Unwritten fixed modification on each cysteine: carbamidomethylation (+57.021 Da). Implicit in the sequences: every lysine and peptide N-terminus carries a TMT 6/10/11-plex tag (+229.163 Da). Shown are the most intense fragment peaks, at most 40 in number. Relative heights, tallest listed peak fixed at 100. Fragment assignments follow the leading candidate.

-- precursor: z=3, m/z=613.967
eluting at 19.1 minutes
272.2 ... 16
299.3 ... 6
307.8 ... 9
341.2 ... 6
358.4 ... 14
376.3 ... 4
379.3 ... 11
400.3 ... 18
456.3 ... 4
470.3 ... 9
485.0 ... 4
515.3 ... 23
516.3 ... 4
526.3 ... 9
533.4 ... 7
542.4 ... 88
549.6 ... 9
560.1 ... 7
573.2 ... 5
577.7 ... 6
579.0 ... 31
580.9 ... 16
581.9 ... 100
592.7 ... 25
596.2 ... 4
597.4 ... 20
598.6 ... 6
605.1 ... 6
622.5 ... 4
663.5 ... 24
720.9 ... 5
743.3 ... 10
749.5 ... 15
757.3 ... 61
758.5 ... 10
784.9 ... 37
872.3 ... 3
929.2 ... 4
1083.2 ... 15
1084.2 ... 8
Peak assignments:
272.2 → y2 +PR
400.3 → y4 +GA
515.3 → y5 +D
307.8 → y6++ +V
743.3 → y7 +E
872.3 → y8 +E
542.4 → y11++ +PGG
622.5 → y12++ +C
358.4 → b1 +Q
526.3 → b3 +PA
597.4 → b4 +A
757.3 → b5 +C
379.3 → b5++
549.6 → b9++
663.5 → b11++ +EV
720.9 → b12++ +D
749.5 → b13++ +G
784.9 → b14++ +A
596.2 → y6-H2O
533.4 → y11-H2O++
516.3 → y5 iso1
758.5 → b5 iso1
Suggested sequence: QPAACPGGEEVDGAPR (confidence 99%)
Chemical formula: C73[13C]4H123N22[15N]O27S
Monoisotopic mass: 1838.8784 Da
Bond coverage: 11 of 15
Protein: General transcription factor 3C polypeptide 2 (GTF3C2, Q8WUA4)

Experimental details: Organism of origin: Homo sapiens. Experimental condition: run type: fraction series; material: hiPSC-derived pancreatic endocrine cells and adult pancreatic islets (mixed in TMT pool); extract: basic pH reversed-phase peptide fraction. The digestion used trypsin. These are CID spectra acquired on Orbitrap Fusion. MS2 resolution: low (0.5 m/z tolerance).